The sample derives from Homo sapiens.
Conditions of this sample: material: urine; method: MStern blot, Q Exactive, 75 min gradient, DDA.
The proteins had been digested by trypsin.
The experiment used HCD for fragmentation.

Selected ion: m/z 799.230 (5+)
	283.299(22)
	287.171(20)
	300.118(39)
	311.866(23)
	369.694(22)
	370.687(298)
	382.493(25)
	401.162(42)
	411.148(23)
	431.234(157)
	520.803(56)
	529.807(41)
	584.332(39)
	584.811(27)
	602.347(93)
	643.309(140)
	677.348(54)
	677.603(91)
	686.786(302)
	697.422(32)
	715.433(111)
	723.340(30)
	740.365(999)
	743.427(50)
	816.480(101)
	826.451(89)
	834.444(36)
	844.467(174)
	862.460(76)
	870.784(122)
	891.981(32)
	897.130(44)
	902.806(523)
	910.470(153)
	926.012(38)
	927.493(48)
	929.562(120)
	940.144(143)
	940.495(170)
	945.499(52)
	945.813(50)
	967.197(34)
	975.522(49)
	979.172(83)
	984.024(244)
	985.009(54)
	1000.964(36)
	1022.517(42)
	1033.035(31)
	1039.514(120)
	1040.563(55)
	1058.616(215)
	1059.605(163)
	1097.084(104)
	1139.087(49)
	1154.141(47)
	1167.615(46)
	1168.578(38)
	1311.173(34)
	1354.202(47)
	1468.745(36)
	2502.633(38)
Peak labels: 287.171 -> int TGK, 300.118 -> int PSD, 370.687 -> y6++, 401.162 -> int PSDT, 431.234 -> y3, 520.803 -> b10-H2O++, 529.807 -> b10++, 584.332 -> b6-H2O, 602.347 -> b6, 643.309 -> y5, 697.422 -> b7-H2O, 715.433 -> b7, 723.340 -> y6-NH3, 740.365 -> y6, 816.480 -> b8, 826.451 -> y14++, 891.981 -> b17-NH3++, 902.806 -> y24+++, 910.470 -> y8, 926.012 -> y16++, 929.562 -> b9, 945.813 -> y25+++, 1039.514 -> y9, 1058.616 -> b10, 1097.084 -> y19++, 1167.615 -> y10
Best hit: TLTGKTITLEVEPSDTIENVKAKIQDKEGIPPDQQR
Reliability: probable
Modified residues: none | Chemical formula: C172H291N47O61 | Monoisotopic mass: 3991.1114 Da | Explained intensity: 59%